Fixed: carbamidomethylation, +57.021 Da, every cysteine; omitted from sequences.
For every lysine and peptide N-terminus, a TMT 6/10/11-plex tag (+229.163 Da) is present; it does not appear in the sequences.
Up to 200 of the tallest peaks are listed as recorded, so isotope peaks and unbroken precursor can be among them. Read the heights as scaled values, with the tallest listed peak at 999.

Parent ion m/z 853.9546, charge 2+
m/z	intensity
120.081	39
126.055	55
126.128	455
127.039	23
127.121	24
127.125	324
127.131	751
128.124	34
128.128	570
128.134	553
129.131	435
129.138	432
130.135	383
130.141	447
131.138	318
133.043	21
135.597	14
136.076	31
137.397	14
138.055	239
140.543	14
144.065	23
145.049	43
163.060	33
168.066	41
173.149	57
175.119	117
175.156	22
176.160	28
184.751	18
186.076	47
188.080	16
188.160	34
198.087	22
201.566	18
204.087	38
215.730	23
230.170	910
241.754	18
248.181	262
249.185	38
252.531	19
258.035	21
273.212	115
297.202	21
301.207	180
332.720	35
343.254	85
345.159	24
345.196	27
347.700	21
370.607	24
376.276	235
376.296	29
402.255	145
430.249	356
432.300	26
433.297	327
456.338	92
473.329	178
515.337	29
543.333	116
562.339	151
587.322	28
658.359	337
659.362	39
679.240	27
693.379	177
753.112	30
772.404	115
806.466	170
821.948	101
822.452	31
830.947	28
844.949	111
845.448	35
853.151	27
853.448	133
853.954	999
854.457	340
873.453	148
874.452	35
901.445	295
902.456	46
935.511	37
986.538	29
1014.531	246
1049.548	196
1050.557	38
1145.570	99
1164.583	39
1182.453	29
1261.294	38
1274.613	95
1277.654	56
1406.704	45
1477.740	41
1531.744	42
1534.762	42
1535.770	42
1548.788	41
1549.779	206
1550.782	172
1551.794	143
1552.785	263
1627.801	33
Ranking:
- AELDNELMEGK, near certain, 99%
Monoisotopic mass: 1705.8962 Da
Error: -0.9 ppm
Share of listed intensity explained: 76%
Backbone bonds with an ion: 10 of 10
Protein: Serine/threonine-protein kinase PRP4 homolog (PRP4K, Q13523)
Protein positions: 118-128
Ion assignments:
m/z 376.276: y1+
m/z 433.297: y2+
m/z 562.339: y3+
m/z 693.379: y4+
m/z 806.466: y5+
m/z 935.511: y6+
m/z 1049.548: y7+
m/z 1164.583: y8+
m/z 1277.654: y9+
m/z 1406.704: y10+
m/z 301.207: b1+
m/z 430.249: b2+
m/z 543.333: b3+
m/z 658.359: b4+
m/z 772.404: b5+
m/z 901.445: b6+
m/z 1014.531: b7+
m/z 1145.570: b8+
m/z 1274.613: b9+
m/z 273.212: a1+
m/z 402.255: a2+
m/z 515.337: a3+
m/z 873.453: a6+
m/z 986.538: a7+
m/z 844.949: precursor-H2O++
m/z 853.954: precursor++
m/z 230.170: tag ion
m/z 126.128: tag reporter
m/z 127.121: tag reporter
m/z 127.125: tag reporter
m/z 127.131: tag reporter
m/z 128.124: tag reporter
m/z 128.128: tag reporter
m/z 128.134: tag reporter
m/z 129.131: tag reporter
m/z 129.138: tag reporter
m/z 130.135: tag reporter
m/z 130.141: tag reporter
m/z 131.138: tag reporter
m/z 659.362: b4+ isotope
m/z 845.448: precursor-H2O++ isotope
m/z 854.457: precursor++ isotope
m/z 874.452: a6+ isotope
m/z 902.456: b6+ isotope
m/z 1050.557: y7+ isotope

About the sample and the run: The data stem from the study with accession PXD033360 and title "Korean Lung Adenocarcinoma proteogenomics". The material is from Homo sapiens. Experimental condition: material: lung tissue; clinical group: never-smoker lung adenocarcinoma without EGFR or ALK alteration; extract: tryptic peptides, high-pH reversed-phase fraction, global proteome; fraction: 18. The protease used was trypsin. Instrument: Q Exactive, HCD.